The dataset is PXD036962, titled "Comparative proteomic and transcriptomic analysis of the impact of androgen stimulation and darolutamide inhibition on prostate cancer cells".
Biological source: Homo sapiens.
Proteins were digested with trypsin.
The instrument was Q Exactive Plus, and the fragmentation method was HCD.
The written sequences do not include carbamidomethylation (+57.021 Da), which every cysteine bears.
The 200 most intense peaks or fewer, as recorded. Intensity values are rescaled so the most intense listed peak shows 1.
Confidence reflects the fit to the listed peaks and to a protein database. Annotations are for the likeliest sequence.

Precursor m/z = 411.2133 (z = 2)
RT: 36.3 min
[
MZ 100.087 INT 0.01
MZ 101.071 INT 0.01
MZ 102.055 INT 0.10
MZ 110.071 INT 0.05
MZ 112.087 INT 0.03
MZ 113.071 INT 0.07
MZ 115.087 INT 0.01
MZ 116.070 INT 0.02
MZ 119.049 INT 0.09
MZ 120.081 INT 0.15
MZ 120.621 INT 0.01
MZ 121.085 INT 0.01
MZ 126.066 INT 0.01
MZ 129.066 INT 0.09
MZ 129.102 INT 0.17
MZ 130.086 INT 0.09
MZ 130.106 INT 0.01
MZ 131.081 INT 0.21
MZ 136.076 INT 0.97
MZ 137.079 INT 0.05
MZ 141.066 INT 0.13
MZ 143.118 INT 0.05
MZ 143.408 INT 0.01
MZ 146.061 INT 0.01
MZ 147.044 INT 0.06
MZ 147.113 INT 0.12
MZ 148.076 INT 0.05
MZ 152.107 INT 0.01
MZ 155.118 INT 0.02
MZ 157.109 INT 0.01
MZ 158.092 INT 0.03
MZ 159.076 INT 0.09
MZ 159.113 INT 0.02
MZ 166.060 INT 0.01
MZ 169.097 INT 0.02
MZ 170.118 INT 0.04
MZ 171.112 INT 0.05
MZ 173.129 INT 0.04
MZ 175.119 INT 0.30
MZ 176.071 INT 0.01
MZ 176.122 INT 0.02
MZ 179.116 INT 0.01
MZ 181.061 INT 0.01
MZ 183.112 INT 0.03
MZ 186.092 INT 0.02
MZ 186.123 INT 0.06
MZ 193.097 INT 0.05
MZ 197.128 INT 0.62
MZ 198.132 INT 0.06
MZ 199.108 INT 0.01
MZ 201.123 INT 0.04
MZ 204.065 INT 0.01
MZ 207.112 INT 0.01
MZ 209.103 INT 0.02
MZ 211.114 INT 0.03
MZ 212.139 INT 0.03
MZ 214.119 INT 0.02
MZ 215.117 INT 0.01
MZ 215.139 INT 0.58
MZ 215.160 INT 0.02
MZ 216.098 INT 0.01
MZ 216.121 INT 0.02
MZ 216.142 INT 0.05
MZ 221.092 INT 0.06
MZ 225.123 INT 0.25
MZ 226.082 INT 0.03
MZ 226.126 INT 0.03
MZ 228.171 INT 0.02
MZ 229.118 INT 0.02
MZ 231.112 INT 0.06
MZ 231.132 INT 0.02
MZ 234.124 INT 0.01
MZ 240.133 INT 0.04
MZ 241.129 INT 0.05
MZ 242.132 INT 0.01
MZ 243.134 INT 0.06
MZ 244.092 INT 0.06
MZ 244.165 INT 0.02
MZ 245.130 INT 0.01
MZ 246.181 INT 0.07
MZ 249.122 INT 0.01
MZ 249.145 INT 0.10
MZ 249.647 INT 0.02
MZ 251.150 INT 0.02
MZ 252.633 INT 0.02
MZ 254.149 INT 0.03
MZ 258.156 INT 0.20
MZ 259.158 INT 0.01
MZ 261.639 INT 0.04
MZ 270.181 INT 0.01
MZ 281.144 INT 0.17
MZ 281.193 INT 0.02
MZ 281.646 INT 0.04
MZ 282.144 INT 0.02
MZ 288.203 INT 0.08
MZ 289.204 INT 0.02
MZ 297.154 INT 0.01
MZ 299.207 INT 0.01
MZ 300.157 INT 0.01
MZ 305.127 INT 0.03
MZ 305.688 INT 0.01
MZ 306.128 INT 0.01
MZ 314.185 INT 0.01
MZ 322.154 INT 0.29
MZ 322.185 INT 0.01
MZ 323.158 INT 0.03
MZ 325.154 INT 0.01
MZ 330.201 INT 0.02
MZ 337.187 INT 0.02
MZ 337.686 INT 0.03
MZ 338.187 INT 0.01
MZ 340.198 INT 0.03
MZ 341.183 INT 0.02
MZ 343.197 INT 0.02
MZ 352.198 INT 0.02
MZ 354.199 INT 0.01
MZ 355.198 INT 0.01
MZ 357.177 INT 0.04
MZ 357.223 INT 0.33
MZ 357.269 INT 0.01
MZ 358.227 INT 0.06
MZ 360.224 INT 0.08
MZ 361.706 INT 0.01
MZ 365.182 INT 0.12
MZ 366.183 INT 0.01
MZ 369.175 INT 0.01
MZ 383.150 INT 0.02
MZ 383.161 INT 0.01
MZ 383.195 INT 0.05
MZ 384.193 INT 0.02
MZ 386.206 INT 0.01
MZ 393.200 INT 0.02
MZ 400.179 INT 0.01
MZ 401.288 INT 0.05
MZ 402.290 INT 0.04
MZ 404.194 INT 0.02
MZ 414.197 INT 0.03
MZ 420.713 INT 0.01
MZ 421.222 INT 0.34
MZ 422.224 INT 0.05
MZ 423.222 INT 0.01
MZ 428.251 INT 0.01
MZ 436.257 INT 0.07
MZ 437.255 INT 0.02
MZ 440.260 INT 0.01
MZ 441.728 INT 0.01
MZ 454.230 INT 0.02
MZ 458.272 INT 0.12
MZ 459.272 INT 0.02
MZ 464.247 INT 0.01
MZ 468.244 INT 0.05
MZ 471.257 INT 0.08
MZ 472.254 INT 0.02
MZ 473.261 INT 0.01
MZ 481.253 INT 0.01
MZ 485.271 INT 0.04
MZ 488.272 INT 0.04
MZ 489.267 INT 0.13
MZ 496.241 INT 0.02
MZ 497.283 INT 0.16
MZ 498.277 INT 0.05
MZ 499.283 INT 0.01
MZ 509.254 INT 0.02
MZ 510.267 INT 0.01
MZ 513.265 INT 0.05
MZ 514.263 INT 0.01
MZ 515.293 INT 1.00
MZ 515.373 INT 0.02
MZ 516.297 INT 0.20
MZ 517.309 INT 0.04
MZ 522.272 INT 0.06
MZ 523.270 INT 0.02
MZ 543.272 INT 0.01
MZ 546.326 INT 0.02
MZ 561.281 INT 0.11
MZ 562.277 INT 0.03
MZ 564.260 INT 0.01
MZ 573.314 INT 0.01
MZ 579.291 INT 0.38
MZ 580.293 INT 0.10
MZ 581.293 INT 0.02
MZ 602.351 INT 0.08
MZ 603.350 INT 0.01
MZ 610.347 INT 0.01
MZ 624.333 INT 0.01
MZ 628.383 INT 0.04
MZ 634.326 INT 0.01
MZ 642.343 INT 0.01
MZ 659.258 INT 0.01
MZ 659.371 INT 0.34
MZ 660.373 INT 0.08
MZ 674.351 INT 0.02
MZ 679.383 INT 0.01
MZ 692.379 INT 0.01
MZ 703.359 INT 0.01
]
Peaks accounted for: 102.055 (a1), 112.087 (Imm-R-NH3), 157.109 (y1-H2O), 158.092 (y1-NH3), 175.119 (y1), 176.122 (y1 13C), 215.139 (a2), 225.123 (b2-H2O), 226.126 (b2-H2O 13C), 243.134 (b2), 252.633 (y4-H2O++), 258.156 (y2-CH4SO), 259.158 (y2-CH4SO 13C), 261.639 (y4++), 281.144 (y5-H2O++), 281.646 (y5-H2O++ 13C), 282.144 (b3-H2O), 300.157 (b3), 305.127 (y2-NH3), 306.128 (y2-NH3 13C), 322.154 (y2), 323.158 (y2 13C), 337.686 (y6-H2O++), 338.187 (y6-H2O++ 13C), 357.223 (y3-CH4SO), 358.227 (y3-CH4SO 13C), 383.195 (b4-H2O), 404.194 (y3-NH3), 421.222 (y3), 422.224 (y3 13C), 458.272 (y4-CH4SO), 459.272 (y4-CH4SO 13C), 515.293 (y5-CH4SO), 516.297 (y5-CH4SO 13C), 522.272 (y4), 561.281 (y5-H2O), 579.291 (y5), 580.293 (y5 13C), 581.293 (y5 13C2), 692.379 (y6)
Call: ELGTVM(+15.99)R [confident, 99%]
Modifications: oxidation on M6; Elemental formula: C33H60N10O12S; Calculated monoisotopic mass: 820.4113 Da; Precursor error: +0.9 ppm; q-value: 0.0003; Measured neutral mass: 820.412 Da